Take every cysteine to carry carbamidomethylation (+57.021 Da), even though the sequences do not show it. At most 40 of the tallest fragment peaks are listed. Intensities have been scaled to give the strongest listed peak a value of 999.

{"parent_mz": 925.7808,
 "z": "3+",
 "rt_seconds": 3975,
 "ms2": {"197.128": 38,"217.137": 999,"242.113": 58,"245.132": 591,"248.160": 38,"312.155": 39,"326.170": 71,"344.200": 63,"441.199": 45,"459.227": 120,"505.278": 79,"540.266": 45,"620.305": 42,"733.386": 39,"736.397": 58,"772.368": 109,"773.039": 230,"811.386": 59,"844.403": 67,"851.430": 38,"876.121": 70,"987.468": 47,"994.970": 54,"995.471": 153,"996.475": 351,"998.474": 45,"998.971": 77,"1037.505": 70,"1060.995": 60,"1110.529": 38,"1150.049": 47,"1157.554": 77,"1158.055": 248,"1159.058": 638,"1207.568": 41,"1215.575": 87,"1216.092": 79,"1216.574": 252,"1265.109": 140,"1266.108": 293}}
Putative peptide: unknown
Neutral mass: 2774.321 Da

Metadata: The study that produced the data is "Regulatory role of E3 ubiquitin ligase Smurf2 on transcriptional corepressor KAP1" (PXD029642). The sample was prepared from Homo sapiens. Digestion protease: trypsin. These are HCD spectra acquired on Q Exactive.